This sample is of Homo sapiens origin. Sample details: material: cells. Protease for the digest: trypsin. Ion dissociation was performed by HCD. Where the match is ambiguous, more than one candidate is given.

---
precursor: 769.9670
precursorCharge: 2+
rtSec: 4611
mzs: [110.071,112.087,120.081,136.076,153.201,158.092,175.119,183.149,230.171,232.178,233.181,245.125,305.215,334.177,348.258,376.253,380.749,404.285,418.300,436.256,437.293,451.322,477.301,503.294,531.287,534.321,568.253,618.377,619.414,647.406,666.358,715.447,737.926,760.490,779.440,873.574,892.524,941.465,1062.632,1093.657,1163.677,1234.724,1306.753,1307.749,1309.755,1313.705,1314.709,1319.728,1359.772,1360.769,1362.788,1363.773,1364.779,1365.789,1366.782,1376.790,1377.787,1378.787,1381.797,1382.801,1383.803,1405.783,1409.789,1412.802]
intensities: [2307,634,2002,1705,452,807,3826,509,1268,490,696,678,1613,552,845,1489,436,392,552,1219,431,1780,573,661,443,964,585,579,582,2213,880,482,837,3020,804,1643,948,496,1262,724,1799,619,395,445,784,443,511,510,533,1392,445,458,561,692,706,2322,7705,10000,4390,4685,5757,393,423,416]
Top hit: [TMTpro]-ATGILLYGLASR 99%
Mods: a TMTpro tag on the N-terminus | Precursor error: +2.7 ppm | Explained intensity: 32% | Backbone bonds with an ion: 9 of 11 | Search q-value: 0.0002 | Protein match: Glutamine--tRNA ligase (QARS1, P47897) | Species: Homo sapiens | Measured neutral mass: 1537.919 Da
Peaks accounted for:
  112.087 imm(R-NH3)
  136.076 imm(Y)
  158.092 y1-NH3+
  175.119 y1+
  245.125 y2-NH3+
  305.215 cleaved tag
  334.177 internal-LYG
  348.258 a1+
  376.253 b1+
  477.301 b2+
  503.294 y5+
  534.321 b3+
  619.414 a4+
  647.406 b4+
  666.358 y6+
  760.490 b5+
  779.440 y7+
  873.574 b6+
  892.524 y8+
  1062.632 y10+
  1093.657 b8+
  1163.677 y11+